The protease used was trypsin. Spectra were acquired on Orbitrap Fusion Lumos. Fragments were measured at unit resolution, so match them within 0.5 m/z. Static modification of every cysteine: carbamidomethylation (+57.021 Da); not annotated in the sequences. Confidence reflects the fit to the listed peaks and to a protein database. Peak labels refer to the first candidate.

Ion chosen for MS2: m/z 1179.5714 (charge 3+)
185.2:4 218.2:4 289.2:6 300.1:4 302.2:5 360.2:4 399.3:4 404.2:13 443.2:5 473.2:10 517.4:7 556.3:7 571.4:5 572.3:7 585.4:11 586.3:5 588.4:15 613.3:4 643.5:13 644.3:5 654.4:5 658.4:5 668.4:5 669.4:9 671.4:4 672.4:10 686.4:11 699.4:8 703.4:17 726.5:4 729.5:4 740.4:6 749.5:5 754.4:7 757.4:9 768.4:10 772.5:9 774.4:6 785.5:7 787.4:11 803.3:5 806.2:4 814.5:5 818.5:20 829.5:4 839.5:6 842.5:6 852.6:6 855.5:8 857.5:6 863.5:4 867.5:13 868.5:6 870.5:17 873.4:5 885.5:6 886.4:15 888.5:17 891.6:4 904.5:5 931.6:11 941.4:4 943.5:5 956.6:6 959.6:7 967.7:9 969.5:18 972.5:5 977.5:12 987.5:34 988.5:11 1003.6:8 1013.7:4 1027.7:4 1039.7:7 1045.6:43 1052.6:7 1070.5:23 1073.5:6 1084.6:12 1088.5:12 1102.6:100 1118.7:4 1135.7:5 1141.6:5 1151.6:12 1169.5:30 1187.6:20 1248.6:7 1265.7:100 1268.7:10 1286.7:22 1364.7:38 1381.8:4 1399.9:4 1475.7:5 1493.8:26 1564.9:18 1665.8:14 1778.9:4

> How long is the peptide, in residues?
35 residues.

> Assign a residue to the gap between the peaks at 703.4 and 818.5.
Gap: 115.1 | Match: aspartate (D) | Residue mass: 115.0

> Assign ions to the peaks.
y2	218.2
y3	289.2
y4	404.2
y5	517.4
y6	588.4
y7	703.4
y8	818.5
y9	931.6
y10	988.5
y11	1045.6
y12	1102.6
y13	1265.7
y14	1364.7
y15	1493.8
y16	1564.9
y17	1665.8
y18	1778.9
b2	185.2
b4	399.3
b7	672.4
b8	787.4
b9	888.5
b10	987.5
b11	1088.5
b12	1187.6
b13	1286.7
b14	1399.9
y7-NH3	686.4
y12-H2O	1084.6
y13-NH3	1248.6
b7-H2O	654.4
b9-H2O	870.5
b10-H2O	969.5
b11-H2O	1070.5
b12-H2O	1169.5
b13-H2O	1268.7
b14-H2O	1381.8

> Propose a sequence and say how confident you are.
#1 AIVDDGTDTVTVVLDDELTAEVYGGGLDDALDAAK	0.99